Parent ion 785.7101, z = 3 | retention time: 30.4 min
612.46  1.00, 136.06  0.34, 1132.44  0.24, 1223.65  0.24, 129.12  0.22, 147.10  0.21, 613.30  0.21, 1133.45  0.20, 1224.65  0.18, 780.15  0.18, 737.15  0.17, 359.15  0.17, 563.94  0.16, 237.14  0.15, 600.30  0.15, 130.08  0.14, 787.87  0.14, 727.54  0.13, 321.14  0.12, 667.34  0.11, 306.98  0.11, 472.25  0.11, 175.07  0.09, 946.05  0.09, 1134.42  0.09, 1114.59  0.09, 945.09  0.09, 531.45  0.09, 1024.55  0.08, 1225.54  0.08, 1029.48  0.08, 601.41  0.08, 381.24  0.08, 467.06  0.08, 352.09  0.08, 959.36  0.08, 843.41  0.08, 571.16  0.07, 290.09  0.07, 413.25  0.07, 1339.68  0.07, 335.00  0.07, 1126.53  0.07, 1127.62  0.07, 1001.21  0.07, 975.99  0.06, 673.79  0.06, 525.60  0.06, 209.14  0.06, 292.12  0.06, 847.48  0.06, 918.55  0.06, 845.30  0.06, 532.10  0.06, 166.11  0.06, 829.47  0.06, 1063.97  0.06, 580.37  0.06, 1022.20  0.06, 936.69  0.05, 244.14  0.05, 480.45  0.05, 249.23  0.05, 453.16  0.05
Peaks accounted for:
359.15: y3 +PSR
472.25: y4 +L
237.14: y4^2
600.30: y5 +K
843.41: y7 +QD
1029.48: y9 +AD
1126.53: y10 +P
563.94: y10^2
1223.65: y11 +P
612.46: y11^2
787.87: y14^2 +HVD
845.30: y15^2 +D
1132.44: b10
244.14: y2-H2O
147.10: a2
175.07: y1 or b2
136.06: imm(Y)
601.41: y5 13C
1133.45: b10 13C
1224.65: y11 13C
Best match: SSYQSIDHVDPPADQDKLPSR
Reliability: 99%
Calculated monoisotopic mass: 2354.1139 Da
Precursor mass error: -2.3 ppm
Explained intensity: 50%
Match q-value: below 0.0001
Observed mass: 2354.108 Da
Order not fixed by the main ion series: S1-I6, H8-D10, A13-D14, Q15-D16, P19-R21

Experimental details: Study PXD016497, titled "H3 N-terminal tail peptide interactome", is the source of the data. The material is from Xenopus laevis. Experimental condition: material: egg extract; extract: biotinylated H3.3 N-terminal tail peptide pull-down, streptavidin beads. Peptides were generated by digestion with trypsin. Instrument used: Orbitrap Fusion. Fragmentation used: HCD. Expect fragment mass errors of up to 0.5 m/z.